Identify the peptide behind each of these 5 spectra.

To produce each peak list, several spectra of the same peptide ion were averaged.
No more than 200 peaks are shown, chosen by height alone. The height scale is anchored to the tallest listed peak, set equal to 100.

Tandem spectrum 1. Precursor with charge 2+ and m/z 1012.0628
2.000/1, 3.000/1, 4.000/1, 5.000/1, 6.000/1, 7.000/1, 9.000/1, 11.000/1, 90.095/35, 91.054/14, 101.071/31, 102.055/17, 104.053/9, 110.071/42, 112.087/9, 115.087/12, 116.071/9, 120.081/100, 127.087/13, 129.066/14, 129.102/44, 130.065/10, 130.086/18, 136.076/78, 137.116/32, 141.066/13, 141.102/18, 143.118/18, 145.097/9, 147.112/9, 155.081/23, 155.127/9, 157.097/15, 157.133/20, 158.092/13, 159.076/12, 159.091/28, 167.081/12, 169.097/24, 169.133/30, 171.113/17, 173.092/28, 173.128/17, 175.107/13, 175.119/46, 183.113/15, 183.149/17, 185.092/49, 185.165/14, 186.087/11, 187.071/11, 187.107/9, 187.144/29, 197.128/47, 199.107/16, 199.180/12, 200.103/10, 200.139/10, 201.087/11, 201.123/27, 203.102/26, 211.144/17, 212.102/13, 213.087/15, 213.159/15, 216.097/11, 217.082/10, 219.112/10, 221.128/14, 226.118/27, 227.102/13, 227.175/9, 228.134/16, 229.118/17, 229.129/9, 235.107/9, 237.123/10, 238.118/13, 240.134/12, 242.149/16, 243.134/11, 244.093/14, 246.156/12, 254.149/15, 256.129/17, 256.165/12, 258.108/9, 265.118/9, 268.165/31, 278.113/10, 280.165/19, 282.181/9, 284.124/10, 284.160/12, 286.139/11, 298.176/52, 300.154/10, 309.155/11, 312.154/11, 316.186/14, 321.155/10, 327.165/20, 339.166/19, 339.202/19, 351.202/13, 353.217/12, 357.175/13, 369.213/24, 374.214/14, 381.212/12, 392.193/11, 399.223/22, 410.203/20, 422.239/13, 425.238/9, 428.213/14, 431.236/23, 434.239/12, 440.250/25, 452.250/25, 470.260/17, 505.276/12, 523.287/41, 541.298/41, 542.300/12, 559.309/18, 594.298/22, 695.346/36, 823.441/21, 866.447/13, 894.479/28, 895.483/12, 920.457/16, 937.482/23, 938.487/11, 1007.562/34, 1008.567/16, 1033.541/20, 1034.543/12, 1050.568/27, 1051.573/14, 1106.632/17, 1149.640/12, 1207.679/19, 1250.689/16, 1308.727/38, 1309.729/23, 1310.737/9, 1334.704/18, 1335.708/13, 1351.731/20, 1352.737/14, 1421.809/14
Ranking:
  TTLTAAITT[Carbamyl]VLAKTYGGAAR - 0.99
Order not fixed by the main ion series: T4-A6, G17-A18
Peak labels:
- 136.076: imm. Y
- 298.176: b3-H2O
- 185.092: b2-H2O
- 175.119: y1
- 541.298: b6-H2O
- 695.346: y7
- 1007.562: y10
- 894.479: y9
- 203.102: b2
- 431.236: y5
- 594.298: y6
- 399.223: b4-H2O
- 823.441: y8
- 1351.731: y13
- 1334.704: y13-NH3
- 559.309: b6
- 470.260: b5-H2O
- 1106.632: y11
- 1008.567: y10 13C
- 1250.689: y12
- 1352.737: y13 13C
- 316.186: b3
- 374.214: y4
- 1335.708: y13-NH3 13C
- 175.107: a2
- 158.092: y1-NH3
- 256.165: internal-AAI
- 895.483: y9 13C
- 246.156: y2
- 542.300: b6-H2O 13C
- 186.087: internal-GGA
- 200.103: internal-GAA
- 278.113: internal-YGG
- 229.129: y2-NH3
- 112.087: imm. R-NH3

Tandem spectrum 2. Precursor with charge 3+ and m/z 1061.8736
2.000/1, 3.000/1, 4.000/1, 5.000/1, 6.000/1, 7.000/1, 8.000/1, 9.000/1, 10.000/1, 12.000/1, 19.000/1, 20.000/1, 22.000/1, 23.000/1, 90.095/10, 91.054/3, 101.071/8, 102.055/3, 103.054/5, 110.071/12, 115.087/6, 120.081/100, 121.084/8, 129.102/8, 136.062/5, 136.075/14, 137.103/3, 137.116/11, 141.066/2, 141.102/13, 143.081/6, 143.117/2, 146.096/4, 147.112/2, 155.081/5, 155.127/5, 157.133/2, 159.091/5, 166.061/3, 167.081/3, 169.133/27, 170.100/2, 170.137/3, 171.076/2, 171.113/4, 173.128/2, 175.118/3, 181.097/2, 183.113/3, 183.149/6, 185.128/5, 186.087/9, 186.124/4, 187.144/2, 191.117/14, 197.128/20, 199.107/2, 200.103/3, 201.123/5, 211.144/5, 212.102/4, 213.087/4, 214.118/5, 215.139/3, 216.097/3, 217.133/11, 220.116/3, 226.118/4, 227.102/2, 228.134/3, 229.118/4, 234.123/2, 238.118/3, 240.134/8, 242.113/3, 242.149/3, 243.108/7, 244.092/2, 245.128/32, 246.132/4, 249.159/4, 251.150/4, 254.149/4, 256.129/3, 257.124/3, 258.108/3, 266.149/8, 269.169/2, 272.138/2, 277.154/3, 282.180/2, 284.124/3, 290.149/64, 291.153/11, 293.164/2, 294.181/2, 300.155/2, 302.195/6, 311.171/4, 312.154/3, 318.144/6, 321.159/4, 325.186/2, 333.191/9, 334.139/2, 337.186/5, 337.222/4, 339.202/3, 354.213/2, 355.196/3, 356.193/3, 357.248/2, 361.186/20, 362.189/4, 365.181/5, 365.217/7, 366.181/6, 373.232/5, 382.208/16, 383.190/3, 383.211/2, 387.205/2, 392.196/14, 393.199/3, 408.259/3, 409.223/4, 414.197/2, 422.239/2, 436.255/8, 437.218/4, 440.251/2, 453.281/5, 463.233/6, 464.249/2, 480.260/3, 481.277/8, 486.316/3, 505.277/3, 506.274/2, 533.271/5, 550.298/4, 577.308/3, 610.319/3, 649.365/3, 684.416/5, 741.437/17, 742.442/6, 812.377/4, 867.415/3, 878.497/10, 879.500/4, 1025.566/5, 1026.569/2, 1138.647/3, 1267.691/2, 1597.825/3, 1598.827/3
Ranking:
  AAFAFPAPVANVESDVGC[Carbamidomethyl]LELFHGPTLAFK[Label:13C(6)15N(2)] - 0.90
Order not fixed by the main ion series: F5-V16, G17-L19, P25-T26
Peak labels:
- 120.081: imm. F
- 290.149: b3
- 361.186: b4
- 741.437: y7
- 382.208: internal-PVAN
- 110.071: imm. H
- 291.153: b3 13C
- 137.116: y1-H2O
- 878.497: y8
- 333.191: a4
- 121.084: imm. F 13C
- 266.149: internal-PAP
- 481.277: internal-PVANV
- 436.255: internal-PAPVA
- 365.217: internal-PAPV
- 463.233: internal-FAFP
- 143.081: b2
- 302.195: y2
- 115.087: a2
- 366.181: internal-FAF
- 742.442: y7 13C
- 155.127: y1
- 684.416: y6
- 373.232: y3
- 1025.566: y9
- 879.500: y8 13C
- 437.218: internal-AFAF
- 362.189: b4 13C
- 550.298: internal-PAPVAN
- 339.202: internal-APVA
- 1597.825: y14
- 102.055: imm. E
- 1598.827: y14 13C
- 238.118: internal-GPT-H2O
- 610.319: internal-PVANVE
- 486.316: y4
- 1138.647: y10
- 256.129: internal-GPT
- 1026.569: y9 13C
- 1267.691: y11
- 272.138: b3-H2O
- 414.197: internal-ANVE
- 387.205: internal-AFPA
- 383.211: internal-PVAN 13C

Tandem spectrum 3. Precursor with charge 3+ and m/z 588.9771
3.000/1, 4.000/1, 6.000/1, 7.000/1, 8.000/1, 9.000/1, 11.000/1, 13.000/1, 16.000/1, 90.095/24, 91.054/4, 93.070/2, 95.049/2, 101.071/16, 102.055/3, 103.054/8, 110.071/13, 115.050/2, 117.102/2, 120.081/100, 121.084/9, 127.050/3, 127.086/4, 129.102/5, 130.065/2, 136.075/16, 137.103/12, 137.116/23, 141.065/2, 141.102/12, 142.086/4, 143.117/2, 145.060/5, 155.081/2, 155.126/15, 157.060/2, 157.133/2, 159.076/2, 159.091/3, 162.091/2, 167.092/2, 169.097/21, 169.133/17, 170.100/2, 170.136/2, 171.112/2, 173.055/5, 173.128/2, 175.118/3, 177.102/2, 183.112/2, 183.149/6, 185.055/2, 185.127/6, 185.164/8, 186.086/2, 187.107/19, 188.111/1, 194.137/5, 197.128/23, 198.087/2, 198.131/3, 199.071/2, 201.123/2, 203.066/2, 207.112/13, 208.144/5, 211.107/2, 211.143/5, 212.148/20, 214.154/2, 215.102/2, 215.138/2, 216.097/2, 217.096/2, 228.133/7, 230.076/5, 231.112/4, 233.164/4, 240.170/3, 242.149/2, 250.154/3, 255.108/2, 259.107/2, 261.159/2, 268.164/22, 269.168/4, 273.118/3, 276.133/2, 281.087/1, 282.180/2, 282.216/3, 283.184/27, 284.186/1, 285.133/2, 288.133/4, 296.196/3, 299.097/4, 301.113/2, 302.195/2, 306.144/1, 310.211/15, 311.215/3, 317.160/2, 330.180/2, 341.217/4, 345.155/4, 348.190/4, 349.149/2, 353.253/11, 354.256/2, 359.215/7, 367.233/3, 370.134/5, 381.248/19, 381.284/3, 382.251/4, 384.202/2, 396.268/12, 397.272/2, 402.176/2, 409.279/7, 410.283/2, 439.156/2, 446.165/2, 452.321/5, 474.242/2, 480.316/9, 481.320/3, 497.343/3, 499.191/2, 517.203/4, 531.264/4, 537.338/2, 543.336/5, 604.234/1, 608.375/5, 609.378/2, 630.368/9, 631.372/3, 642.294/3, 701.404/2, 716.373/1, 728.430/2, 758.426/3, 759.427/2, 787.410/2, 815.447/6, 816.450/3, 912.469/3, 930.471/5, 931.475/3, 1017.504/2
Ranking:
  APVIVQFSN[Deamidated]GGASFIAGK[Deamidated] - 0.90
Order not fixed by the main ion series: A1-P2, F7-K18
Peak labels:
- 120.081: imm. F
- 268.164: b3
- 169.097: b2
- 381.248: b4
- 187.107: y2-H2O
- 101.071: imm. Q
- 310.211: internal-PVI
- 141.102: a2
- 353.253: a4
- 480.316: b5
- 121.084: imm. F 13C
- 409.279: internal-PVIV
- 608.375: b6
- 452.321: a5
- 230.076: internal-N[Deamidated]GG
- 382.251: b4 13C
- 348.190: internal-SFI
- 341.217: internal-IVQ
- 269.168: b3 13C
- 288.133: internal-ASF-H2O
- 250.154: b3-H2O
- 481.320: b5 13C
- 240.170: a3
- 273.118: internal-GGAS
- 311.215: internal-PVI 13C
- 216.097: internal-GAS
- 242.149: internal-IAG
- 354.256: a4 13C
- 301.113: internal-N[Deamidated]GGA
- 609.378: b6 13C
- 537.338: internal-PVIVQ
- 198.087: internal-GAS-H2O
- 410.283: internal-PVIV 13C
- 330.180: internal-SFI-H2O
- 170.100: b2 13C
- 186.086: internal-GGA
- 306.144: internal-ASF
- 188.111: y2-H2O 13C

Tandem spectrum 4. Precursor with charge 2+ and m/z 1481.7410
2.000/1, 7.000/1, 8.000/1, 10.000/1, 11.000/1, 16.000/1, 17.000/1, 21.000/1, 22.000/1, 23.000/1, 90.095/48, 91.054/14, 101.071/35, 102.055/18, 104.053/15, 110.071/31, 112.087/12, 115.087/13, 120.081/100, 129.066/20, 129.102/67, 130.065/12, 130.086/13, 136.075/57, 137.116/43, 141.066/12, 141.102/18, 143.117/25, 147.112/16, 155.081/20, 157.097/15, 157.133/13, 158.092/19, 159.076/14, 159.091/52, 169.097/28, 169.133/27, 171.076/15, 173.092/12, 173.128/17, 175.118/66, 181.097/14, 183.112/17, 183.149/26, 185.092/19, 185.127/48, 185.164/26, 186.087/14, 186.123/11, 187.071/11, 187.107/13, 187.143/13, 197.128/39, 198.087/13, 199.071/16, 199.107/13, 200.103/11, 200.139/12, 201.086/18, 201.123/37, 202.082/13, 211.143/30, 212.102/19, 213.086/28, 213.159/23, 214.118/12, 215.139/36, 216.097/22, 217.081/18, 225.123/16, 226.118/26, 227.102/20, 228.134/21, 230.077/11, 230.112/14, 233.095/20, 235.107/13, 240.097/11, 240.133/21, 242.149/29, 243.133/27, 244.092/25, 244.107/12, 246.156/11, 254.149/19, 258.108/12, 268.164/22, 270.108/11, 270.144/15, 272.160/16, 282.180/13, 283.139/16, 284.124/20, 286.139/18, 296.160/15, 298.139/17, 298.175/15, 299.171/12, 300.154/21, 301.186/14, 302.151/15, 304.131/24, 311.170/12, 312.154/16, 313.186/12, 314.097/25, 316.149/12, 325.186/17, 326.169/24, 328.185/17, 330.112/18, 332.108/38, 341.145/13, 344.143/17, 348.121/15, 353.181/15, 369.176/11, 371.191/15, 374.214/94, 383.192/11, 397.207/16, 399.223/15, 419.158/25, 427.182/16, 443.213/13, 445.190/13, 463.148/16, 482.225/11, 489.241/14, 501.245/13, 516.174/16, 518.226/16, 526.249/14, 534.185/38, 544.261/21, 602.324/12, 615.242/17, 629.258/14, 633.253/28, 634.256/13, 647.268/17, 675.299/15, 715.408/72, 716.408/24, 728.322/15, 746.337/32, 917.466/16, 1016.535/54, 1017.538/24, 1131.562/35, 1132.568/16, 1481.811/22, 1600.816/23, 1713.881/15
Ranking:
  VLDDTMAVADILTSM[Carbamidomethyl]VVDVSDLLDQAR - 0.85
Order not fixed by the main ion series: V1-L2, V8-V17, S20-D21
Peak labels:
- 374.214: y3
- 715.408: y6
- 175.118: y1
- 1016.535: y9
- 332.108: internal-DDT
- 101.071: imm. Q
- 1131.562: y10
- 746.337: b7
- 242.149: internal-AVA
- 185.164: a2
- 314.097: internal-DDT-H2O
- 419.158: internal-DTMA
- 716.408: y6 13C
- 1017.538: y9 13C
- 304.131: internal-TMA
- 213.159: b2
- 300.154: internal-ADI
- 544.261: b5
- 158.092: y1-NH3
- 286.139: internal-VAD
- 330.112: internal-DTM-H2O
- 298.139: internal-SDL-H2O
- 344.143: internal-LDD
- 328.185: b3
- 463.148: internal-DDTM
- 917.466: y8
- 1132.568: y10 13C
- 104.053: imm. M
- 399.223: internal-VADI
- 348.121: internal-DTM
- 302.151: internal-MAV
- 675.299: b6
- 728.322: b7-H2O
- 526.249: b5-H2O
- 489.241: y4
- 445.190: internal-LDDT
- 443.213: b4
- 316.149: internal-SDL
- 112.087: imm. R-NH3
- 602.324: y5
- 246.156: y2

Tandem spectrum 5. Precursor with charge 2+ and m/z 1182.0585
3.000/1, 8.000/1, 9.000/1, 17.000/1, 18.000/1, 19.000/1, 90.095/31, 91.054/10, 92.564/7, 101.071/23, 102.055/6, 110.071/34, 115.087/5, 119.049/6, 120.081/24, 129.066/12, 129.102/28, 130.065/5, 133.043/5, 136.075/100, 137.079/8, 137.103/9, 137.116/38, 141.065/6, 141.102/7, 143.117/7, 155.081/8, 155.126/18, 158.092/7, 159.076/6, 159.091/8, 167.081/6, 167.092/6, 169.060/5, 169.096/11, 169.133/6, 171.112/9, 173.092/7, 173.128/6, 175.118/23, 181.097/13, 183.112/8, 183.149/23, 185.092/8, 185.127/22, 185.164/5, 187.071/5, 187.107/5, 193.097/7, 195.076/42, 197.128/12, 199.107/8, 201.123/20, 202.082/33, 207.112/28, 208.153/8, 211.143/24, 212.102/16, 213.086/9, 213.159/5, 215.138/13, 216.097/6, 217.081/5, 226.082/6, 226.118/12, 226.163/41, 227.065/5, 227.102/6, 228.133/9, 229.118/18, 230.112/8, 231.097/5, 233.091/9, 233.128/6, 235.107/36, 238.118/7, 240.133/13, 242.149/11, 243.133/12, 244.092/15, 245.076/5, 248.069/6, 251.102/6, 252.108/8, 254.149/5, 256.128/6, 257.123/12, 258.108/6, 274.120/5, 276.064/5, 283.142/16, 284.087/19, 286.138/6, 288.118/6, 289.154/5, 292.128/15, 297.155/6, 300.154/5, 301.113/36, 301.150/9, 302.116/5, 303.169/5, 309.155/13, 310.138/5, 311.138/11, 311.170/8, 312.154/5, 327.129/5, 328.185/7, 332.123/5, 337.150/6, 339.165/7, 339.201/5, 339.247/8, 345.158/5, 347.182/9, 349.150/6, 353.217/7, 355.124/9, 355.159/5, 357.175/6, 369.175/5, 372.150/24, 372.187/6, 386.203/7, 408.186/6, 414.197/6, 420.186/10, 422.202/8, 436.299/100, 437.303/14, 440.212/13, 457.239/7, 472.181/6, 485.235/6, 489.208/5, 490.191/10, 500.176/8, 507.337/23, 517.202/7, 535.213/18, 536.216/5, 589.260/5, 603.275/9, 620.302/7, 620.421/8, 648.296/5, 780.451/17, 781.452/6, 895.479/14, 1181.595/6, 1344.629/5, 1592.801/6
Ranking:
  YAGQDIVSNASC[Carbamidomethyl]TTNC[Carboxymethyl]LAPLAK[Label:13C(6)15N(2)] - 0.99
Order not fixed by the main ion series: Y1-A2, V7-A10, S11-T14, N15-C16
Peak labels:
- 136.075: imm. Y
- 436.299: y4
- 226.163: y2
- 137.116: y1-H2O
- 301.113: internal-GQD
- 235.107: b2
- 207.112: a2
- 372.150: internal-AGQD
- 507.337: y5
- 101.071: imm. Q
- 155.126: y1
- 535.213: b5
- 283.142: internal-VSN-H2O
- 292.128: b3
- 895.479: y8
- 437.303: y4 13C
- 257.123: internal-AGQ
- 420.186: b4
- 490.191: internal-TNC[Carboxymethyl]L
- 301.150: internal-VSN
- 208.153: y2-H2O
- 620.421: y6
- 137.079: imm. Y 13C
- 339.247: y3
- 620.302: y11-H2O²⁺
- 353.217: internal-APLA
- 517.202: b5-H2O
- 328.185: internal-DIV
- 357.175: internal-QDI
- 372.187: internal-VSNA
- 414.197: internal-GQDI
- 133.043: imm. C(cam)
- 1344.629: y12
- 648.296: b6
- 536.216: b5 13C
- 274.120: b3-H2O
- 302.116: internal-GQD 13C

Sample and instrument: Species sampled: Escherichia coli. Frag. method: HCD.